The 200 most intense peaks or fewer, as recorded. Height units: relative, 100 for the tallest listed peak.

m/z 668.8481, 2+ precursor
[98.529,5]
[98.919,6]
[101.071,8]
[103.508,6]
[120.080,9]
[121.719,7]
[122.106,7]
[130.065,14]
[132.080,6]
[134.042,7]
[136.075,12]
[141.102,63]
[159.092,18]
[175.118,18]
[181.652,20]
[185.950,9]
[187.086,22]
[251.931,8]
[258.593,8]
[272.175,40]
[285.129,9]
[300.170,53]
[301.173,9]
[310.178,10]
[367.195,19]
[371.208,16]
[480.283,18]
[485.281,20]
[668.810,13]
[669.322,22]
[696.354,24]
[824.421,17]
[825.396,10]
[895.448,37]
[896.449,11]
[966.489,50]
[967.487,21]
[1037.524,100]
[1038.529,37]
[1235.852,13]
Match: LWAAAQSEIGYK (high)
Modifications: none | Error: -0.5 ppm | Intensity explained: 62% | Bonds covered: 8 of 11 | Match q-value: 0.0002 | Precursor neutral mass: 1335.682 Da | Order taken from the database: L1-W2, S7-E8, Y11-K12
Identified fragments: 101.071 -> imm Q; 136.075 -> imm Y; 159.092 -> imm W; 272.175 -> a2; 300.170 -> b2; 301.173 -> b2 13C; 310.178 -> y2; 367.195 -> y3; 371.208 -> b3; 480.283 -> y4; 696.354 -> y6; 824.421 -> y7; 895.448 -> y8; 896.449 -> y8 13C; 966.489 -> y9; 967.487 -> y9 13C; 1037.524 -> y10; 1038.529 -> y10 13C

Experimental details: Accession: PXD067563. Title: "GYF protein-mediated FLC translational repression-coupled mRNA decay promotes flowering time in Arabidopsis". The sample was obtained from Arabidopsis thaliana. Sample details: material: seedlings; time: 1 week old; genotype: gyf-1 complemented with pGYF1-GYF1-GFP; treatment: GFP-Trap pull-down; extract: GFP-Trap immunoprecipitate, on-bead digest. Enzymatic digestion was performed using trypsin. Mass spectrometer Orbitrap Eclipse, fragmentation HCD.